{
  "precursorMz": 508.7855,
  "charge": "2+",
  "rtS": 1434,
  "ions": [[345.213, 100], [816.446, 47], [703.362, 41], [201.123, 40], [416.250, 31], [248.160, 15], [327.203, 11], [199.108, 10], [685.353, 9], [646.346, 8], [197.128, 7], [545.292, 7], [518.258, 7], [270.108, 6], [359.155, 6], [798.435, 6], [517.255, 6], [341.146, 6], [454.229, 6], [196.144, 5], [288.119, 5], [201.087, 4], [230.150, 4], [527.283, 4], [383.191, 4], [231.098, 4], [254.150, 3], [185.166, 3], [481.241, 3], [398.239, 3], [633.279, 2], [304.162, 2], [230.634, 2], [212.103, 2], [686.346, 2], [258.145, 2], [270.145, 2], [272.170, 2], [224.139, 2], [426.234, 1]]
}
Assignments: {"y2 +TK": 248.16, "y3 +P": 345.21, "y4 +A": 416.25, "y5 +E": 545.29, "y6 +T": 646.35, "y7 +G": 703.36, "y8 +L": 816.45, "b2 +TV": 201.12, "y2-H2O": 230.15, "y3-H2O": 327.20, "y4-H2O": 398.24, "y5-H2O": 527.28, "y7-H2O": 685.35, "y8-H2O": 798.44, "int(PT)": 199.11, "int(EA)": 201.09, "int(TE)": 231.10, "int(GTE-H2O)": 270.11, "int(APT)": 270.15, "int(GTE)": 288.12, "int(GTEA)": 359.16}
Top hit: TVLGTEAPTK (confidence 99%)
Calculated mass: 1015.5550 Da
Intensity explained: 85%
Backbone bonds with an ion: 7 of 9
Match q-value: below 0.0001
Source protein: EF-hand domain-containing protein (LMXM_08_1120, E9AMI2)
Measured neutral mass: 1015.556 Da
Order not fixed by the main ion series: T1-V2, T9-K10

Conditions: Taxonomy: Leishmania mexicana MHOM/GT/2001/U1103. Conditions of this sample: strain: MHOM/GT/2001/U1103 Cas9 T7; material: flagellar skeletons (axonemes) of promastigotes; genotype: parental (Cas9 T7); extract: detergent- and salt-insoluble flagellar skeleton fraction. Proteolysis was carried out with trypsin. The mass spectrometer used was Q Exactive, with HCD as the fragmentation method.